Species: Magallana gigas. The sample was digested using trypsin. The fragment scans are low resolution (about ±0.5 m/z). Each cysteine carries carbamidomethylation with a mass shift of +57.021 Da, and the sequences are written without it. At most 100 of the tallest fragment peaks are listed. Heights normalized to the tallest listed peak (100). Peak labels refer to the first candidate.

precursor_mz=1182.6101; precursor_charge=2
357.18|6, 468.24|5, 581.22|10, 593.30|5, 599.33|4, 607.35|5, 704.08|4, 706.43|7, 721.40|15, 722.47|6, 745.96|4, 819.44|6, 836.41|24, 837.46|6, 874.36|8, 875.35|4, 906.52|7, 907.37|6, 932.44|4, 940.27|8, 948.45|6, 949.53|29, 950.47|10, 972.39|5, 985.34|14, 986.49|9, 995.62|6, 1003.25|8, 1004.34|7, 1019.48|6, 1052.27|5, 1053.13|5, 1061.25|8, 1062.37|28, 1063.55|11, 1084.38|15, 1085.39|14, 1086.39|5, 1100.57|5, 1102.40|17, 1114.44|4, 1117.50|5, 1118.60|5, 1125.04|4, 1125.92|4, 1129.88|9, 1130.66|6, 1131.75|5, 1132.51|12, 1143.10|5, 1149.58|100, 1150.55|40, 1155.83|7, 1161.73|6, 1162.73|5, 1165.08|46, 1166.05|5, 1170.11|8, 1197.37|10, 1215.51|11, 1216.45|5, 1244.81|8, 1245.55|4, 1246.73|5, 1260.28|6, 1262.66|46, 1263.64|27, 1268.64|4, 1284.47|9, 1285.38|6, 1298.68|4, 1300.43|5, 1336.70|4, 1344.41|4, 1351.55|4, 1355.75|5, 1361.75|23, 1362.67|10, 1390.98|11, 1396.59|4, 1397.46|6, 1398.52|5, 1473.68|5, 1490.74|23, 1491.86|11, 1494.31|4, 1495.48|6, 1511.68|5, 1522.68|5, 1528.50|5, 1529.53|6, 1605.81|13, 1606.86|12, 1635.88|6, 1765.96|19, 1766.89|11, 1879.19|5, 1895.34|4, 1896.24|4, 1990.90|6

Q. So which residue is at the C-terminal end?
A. K, that is, lysine.

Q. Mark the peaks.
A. 607.35 y5; 721.40 y6; 836.41 y7; 949.53 y8; 1062.37 y9; 1149.58 y10; 1262.66 y11; 1361.75 y12; 1490.74 y13; 745.96 y13^2; 1605.81 y14; 1765.96 y15; 599.33 b5; 874.36 b7; 1003.25 b8; 1102.40 b9; 1215.51 b10; 819.44 y7-NH3; 932.44 y8-NH3; 1132.51 y10-NH3; 1473.68 y13-NH3; 468.24 b4-H2O; 581.22 b5-H2O; 985.34 b8-H2O; 1084.38 b9-H2O; 1197.37 b10-H2O; 1284.47 b11-H2O; 1511.68 b13-NH3; 722.47 y6 M+1; 837.46 y7 M+1; 875.35 b7 M+1; 950.47 y8 M+1; 986.49 b8-H2O M+1; 1063.55 y9 M+1; 1150.55 y10 M+1; 1216.45 b10 M+1; 1263.64 y11 M+1; 1285.38 b11-H2O M+1; 1362.67 y12 M+1; 1491.86 y13 M+1; 1606.86 y14 M+1; 1766.89 y15 M+1

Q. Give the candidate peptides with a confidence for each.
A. ELNELCDEVISLLDNHLLPK, probability 99%

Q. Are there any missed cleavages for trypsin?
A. No, none.